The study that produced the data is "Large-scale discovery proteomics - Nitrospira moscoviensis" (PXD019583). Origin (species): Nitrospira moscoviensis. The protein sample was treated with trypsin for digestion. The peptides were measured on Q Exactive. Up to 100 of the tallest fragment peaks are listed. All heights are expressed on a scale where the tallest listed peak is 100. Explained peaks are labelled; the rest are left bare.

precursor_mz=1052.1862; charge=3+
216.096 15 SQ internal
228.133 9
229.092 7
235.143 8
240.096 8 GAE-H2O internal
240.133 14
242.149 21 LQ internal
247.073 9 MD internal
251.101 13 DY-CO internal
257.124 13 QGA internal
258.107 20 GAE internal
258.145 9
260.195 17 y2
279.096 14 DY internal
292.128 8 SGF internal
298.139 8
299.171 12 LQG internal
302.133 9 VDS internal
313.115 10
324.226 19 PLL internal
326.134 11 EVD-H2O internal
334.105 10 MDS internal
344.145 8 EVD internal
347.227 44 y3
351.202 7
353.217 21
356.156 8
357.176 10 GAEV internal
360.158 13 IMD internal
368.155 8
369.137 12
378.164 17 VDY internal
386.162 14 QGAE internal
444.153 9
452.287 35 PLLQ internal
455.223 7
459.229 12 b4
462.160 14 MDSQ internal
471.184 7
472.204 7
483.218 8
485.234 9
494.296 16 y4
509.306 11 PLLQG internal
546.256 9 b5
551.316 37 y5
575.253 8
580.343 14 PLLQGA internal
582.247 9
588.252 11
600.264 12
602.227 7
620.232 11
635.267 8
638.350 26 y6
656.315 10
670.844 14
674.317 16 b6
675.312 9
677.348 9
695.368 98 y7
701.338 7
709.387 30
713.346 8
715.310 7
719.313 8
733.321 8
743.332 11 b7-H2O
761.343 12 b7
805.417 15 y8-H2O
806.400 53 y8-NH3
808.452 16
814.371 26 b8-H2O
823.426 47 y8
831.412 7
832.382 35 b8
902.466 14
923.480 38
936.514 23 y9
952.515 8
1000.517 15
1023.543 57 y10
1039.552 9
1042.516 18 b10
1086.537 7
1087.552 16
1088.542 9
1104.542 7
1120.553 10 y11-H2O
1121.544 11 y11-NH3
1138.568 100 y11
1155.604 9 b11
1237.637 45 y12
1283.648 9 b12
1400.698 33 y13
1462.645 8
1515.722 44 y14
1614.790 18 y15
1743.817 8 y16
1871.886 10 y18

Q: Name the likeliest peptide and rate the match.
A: VIMDSQSAPLLQGAEVDYVDSLQGSGFSIK - 0.99

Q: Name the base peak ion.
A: m/z 1138.568: y11, the last 11 residues (DSLQGSGFSIK), charge 1+.

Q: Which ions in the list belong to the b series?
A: b4, b5, b6, b7, b8, b10, b11 and b12.

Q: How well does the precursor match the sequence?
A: The mass error is -5.5 ppm, as the calculated m/z is 1052.1919.